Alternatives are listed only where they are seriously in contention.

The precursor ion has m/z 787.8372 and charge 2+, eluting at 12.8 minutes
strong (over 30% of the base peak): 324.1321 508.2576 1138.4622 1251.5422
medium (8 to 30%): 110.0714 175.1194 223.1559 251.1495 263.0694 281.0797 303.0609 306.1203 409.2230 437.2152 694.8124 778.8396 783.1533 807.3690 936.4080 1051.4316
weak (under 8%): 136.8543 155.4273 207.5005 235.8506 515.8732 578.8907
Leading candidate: GEHISDENSSESGAR, probability 0.99
Mods: none | Elemental formula: C60H95N21O29 | Error: -0.4 ppm | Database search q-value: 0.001 | Neutral mass: 1573.660 Da | Residues the ladder does not order: G1-E2, N8-A14
Annotated peaks: 110.0714 [imm(H)] | 175.1194 [y1] | 223.1559 [int. HI-CO] | 251.1495 [int. HI] | 306.1203 [b3-H2O] | 324.1321 [b3] | 409.2230 [a4] | 437.2152 [b4] | 694.8124 [y13++] | 778.8396 [precursor-H2O++] | 807.3690 [y8] | 936.4080 [y9] | 1051.4316 [y10] | 1138.4622 [y11] | 1251.5422 [y12]

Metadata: Biological source: Drosophila melanogaster. Experimental condition: strain: Schneider 2 (S2) cells; material: cultured cells; medium: Sf-900II serum-free medium. The digest was prepared with trypsin.